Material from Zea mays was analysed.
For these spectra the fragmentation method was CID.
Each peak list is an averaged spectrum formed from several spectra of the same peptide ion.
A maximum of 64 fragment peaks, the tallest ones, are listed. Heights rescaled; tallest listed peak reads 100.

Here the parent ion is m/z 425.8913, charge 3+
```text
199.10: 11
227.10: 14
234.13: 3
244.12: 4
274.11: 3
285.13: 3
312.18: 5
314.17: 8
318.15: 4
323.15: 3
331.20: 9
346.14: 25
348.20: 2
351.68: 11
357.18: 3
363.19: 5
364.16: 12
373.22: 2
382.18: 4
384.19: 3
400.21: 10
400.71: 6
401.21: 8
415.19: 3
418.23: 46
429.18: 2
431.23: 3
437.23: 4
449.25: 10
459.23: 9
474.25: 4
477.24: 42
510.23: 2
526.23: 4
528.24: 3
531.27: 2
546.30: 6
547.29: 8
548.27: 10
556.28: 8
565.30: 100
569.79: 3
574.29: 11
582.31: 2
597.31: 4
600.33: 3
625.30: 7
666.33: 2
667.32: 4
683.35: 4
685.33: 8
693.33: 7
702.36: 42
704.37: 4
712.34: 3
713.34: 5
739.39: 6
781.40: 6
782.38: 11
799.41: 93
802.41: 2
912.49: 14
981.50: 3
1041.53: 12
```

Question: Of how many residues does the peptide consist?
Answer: The peptide is 11 residues long.

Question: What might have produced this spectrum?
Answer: HPELPHFSGVR (confidence 99%)

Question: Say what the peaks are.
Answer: 199.10 [int. PE-28]; 227.10 [int. PE]; 244.12 [int. SGV]; 285.13 [int. HF]; 314.17 [y3-17]; 331.20 [y3]; 346.14 [b3-18]; 348.20 [int. LPH]; 351.68 [y6^2+]; 364.16 [b3]; 382.18 [int. PHF]; 400.21 [y7^2+]; 400.71 [y7^2+ isotope]; 401.21 [y4-17]; 418.23 [y4]; 429.18 [int. HFSG]; 437.23 [int. PELP]; 449.25 [a4]; 459.23 [b4-18]; 477.24 [b4]; 526.23 [int. PHFSG]; 546.30 [a5]; 547.29 [y5-18]; 548.27 [y5-17]; 556.28 [b5-18]; 565.30 [y5]; 569.79 [y10^2+]; 574.29 [b5]; 625.30 [int. PHFSGV]; 685.33 [y6-17]; 693.33 [b6-18]; 702.36 [y6]; 781.40 [y7-18]; 782.38 [y7-17]; 799.41 [y7]; 912.49 [y8]; 1041.53 [y9]

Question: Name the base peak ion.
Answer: That peak, m/z 565.30, is y5: the last 5 residues (FSGVR), charge 1+.

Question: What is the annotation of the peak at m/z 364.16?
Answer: The peak at m/z 364.16 is b3: the first 3 residues (HPE), charge 1+.

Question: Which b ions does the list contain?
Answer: b3, b4 and b5.

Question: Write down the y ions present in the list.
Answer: y3, y4, y5, y6, y7, y8, y9 and y10.